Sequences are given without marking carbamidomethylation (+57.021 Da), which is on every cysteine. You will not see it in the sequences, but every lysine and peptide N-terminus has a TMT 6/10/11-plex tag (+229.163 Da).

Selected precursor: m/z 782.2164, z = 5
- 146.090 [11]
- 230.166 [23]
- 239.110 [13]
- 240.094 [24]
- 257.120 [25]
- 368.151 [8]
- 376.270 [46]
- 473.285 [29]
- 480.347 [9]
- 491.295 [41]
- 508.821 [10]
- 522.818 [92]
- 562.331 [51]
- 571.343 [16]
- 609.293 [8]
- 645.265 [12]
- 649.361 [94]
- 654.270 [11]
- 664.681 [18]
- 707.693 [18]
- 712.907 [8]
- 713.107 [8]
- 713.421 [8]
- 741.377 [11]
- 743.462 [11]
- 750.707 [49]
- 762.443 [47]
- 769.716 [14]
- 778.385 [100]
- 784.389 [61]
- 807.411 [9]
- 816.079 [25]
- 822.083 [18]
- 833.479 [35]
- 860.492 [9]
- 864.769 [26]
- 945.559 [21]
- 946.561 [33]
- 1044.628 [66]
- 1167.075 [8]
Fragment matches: 376.270 = y1 +K; 491.295 = y2 +D; 562.331 = y3 +A; 649.361 = y4 +S; 762.443 = y5 +L; 833.479 = y6 +A; 946.561 = y7 +L; 945.559 = b5; 473.285 = b5^2+; 1044.628 = b6 +V; 522.818 = b6^2+; 571.343 = b7^2+ +P; 712.907 = b9^2+ +PW; 664.681 = b14^3+; 707.693 = b15^3+ +E; 750.707 = b16^3+ +E; 784.389 = b17^3+ +T; 822.083 = b18^3+ +I; 864.769 = b19^3+ +Q; 1167.075 = b17-18^2+; 257.120 = internal QQ; 609.293 = internal PPWVE; 230.166 = intact tag
Candidate: KSEAAVPPWVESHDEETIQQQILALSADK
Match probability: 0.99
Mods: only the fixed ones
Chemical formula: C165[13C]12H283N40[15N]3O55
Monoisotopic mass: 3906.0983 Da
Mass error: -13.5 ppm
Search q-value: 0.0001
Source protein: Synapse-associated protein 1 (Syap1, Q9D5V6)
Residues: 133-161
Species: Mus musculus
Precursor neutral mass: 3906.046 Da
Stretches of unproven order: K1-A5, P8-W9, V10-D14, Q20-I22

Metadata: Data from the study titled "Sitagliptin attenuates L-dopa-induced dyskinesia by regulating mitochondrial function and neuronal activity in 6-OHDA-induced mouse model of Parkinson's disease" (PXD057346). The material is from Mus musculus. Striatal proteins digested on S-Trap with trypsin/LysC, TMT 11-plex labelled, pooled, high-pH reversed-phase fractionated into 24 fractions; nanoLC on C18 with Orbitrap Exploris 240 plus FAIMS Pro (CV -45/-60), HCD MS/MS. Experimental condition: run type: fraction series; material: striatum; mixed conditions: vehicle + L-dopa and sitagliptin + L-dopa; fraction: fraction 01. The proteins underwent trypsin digestion. Peptides were fragmented with HCD and the spectra were recorded on Orbitrap Exploris 240.